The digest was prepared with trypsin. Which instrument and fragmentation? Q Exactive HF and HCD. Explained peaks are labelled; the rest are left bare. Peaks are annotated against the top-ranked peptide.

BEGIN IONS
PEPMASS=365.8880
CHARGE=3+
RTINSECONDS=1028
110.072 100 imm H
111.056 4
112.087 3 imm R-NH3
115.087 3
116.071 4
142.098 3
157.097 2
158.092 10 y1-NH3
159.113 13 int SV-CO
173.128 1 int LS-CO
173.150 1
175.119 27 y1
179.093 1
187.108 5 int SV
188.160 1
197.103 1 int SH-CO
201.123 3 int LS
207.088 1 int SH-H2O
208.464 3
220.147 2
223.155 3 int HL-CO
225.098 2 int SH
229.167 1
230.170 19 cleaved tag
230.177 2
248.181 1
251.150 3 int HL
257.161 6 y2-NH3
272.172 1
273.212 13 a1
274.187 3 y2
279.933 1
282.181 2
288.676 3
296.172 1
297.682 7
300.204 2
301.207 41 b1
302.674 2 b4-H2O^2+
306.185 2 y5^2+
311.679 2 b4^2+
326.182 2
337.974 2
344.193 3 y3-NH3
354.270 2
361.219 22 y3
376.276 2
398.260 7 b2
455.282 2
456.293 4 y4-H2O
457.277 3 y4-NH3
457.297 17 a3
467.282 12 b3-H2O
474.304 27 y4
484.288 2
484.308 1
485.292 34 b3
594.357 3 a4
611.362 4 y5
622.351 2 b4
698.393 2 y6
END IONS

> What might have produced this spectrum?
[TMT6plex]-APSHLSVR, probability 99%

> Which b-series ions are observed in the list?
b1, b2, b3 and b4.

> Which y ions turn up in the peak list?
y1, y2, y3, y4, y5 and y6.

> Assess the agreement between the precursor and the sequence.
We calculate m/z 365.8873, so the error is +2.0 ppm.